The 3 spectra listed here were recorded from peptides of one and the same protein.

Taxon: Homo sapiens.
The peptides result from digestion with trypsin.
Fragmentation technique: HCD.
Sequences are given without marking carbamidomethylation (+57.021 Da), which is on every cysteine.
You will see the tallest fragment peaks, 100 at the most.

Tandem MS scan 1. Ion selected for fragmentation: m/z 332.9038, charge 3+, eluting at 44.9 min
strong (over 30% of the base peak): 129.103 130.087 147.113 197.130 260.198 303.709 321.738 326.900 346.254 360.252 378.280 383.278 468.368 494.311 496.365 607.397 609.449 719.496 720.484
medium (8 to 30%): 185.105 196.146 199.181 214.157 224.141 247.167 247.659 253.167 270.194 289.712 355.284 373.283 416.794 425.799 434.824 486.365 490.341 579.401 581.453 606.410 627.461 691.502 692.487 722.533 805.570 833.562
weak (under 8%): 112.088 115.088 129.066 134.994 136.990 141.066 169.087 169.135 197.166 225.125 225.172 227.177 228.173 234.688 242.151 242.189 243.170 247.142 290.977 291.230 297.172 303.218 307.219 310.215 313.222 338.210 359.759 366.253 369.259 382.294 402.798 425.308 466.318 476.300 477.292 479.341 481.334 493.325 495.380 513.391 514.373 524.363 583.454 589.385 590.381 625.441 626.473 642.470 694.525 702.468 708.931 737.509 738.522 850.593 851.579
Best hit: QLIRLLLK (confident)
Peak labels:
  147.11 y1
  260.20 y2
  373.28 y3
  486.37 y4
  642.47 y5
  321.74 y5^2
  378.28 y6^2
  434.82 y7^2
  242.15 b2
  737.51 b6
  369.26 b6^2
  850.59 b7
  425.80 b7^2
  129.10 y1-H2O
  130.09 y1-NH3
  242.19 y2-H2O
  243.17 y2-NH3
  625.44 y5-NH3
  313.22 y5-NH3^2
  738.52 y6-NH3
  224.14 b2-H2O
  225.13 b2-NH3
  338.21 b3-NH3
  493.33 b4-H2O
  494.31 b4-NH3
  247.17 b4-H2O^2
  247.66 b4-NH3^2
  606.41 b5-H2O
  607.40 b5-NH3
  303.71 b5-H2O^2
  719.50 b6-H2O
  720.48 b6-NH3
  360.25 b6-H2O^2
  833.56 b7-NH3
  416.79 b7-H2O^2
  214.16 a2
  326.90 prec-H2O^3
  199.18 int LI-CO
  227.18 int LI
  270.19 int IR
  383.28 int LIR
  496.37 int LIRL
  112.09 R-NH3 immonium

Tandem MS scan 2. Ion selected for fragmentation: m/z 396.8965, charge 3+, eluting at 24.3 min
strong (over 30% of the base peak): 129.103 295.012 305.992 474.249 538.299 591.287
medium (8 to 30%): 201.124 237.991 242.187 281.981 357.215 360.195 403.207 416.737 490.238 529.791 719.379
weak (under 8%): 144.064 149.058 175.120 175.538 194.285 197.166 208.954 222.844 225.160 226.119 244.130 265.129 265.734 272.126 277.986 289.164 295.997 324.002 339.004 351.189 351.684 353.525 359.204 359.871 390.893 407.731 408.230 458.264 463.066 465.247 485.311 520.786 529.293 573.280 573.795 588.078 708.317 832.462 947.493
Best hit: IKDLKTSNNR (confident)
Peak labels:
  175.12 y1
  289.16 y2
  403.21 y3
  490.24 y4
  591.29 y5
  719.38 y6
  360.20 y6^2
  832.46 y7
  416.74 y7^2
  947.49 y8
  474.25 y8^2
  538.30 y9^2
  359.20 y9^3
  242.19 b2
  357.22 b3
  573.28 y5-H2O
  351.19 y6-H2O^2
  351.68 y6-NH3^2
  407.73 y7-H2O^2
  465.25 y8-H2O^2
  529.29 y9-H2O^2
  225.16 b2-NH3
  390.89 prec-H2O^3
  244.13 int KD
  458.26 int DLKT
  485.31 int KDLK
  408.23 y7-H2O^2+i

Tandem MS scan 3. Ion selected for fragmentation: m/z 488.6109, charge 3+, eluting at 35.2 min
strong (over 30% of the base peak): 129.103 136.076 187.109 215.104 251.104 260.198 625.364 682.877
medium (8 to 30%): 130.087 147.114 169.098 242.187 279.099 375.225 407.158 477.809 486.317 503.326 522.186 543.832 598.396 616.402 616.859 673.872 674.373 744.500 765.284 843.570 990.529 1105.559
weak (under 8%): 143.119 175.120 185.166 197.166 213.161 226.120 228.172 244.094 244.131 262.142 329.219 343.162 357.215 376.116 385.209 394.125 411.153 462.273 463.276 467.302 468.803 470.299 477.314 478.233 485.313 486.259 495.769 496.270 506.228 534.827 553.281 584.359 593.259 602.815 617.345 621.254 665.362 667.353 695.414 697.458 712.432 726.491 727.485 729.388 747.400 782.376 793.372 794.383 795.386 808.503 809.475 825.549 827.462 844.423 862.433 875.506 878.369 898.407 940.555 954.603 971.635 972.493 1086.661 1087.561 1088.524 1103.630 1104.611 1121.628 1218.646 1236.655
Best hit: VDYDQVKIKDLK (confident)
Peak labels:
  147.11 y1
  260.20 y2
  375.23 y3
  503.33 y4
  616.40 y5
  744.50 y6
  843.57 y7
  971.64 y8
  486.32 y8^2
  1086.66 y9
  543.83 y9^2
  625.36 y10^2
  682.88 y11^2
  215.10 b2
  621.25 b5
  602.82 b10^2
  129.10 y1-H2O
  130.09 y1-NH3
  242.19 y2-H2O
  357.22 y3-H2O
  485.31 y4-H2O
  598.40 y5-H2O
  726.49 y6-H2O
  954.60 y8-NH3
  477.31 y8-H2O^2
  477.81 y8-NH3^2
  534.83 y9-H2O^2
  673.87 y11-H2O^2
  187.11 a2
  593.26 a5
  228.17 int VK
  244.09 int DQ
  244.13 int KD
  251.10 int DY-CO
  279.10 int DY
  343.16 int DQV
  394.13 int DYD
  407.16 int YDQ
  470.30 int IKDL
  506.23 int YDQV
  522.19 int DYDQ
  136.08 Y immonium
  674.37 y11-H2O^2+i

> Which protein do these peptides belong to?
MAP kinase-activated protein kinase 3 (MAPKAPK3, Q16644).

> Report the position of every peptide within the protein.
QLIRLLLK (279-286), VDYDQVKIKDLK (344-355), IKDLKTSNNR (351-360).

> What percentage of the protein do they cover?
Sequence coverage: 25/382 residues, 7%.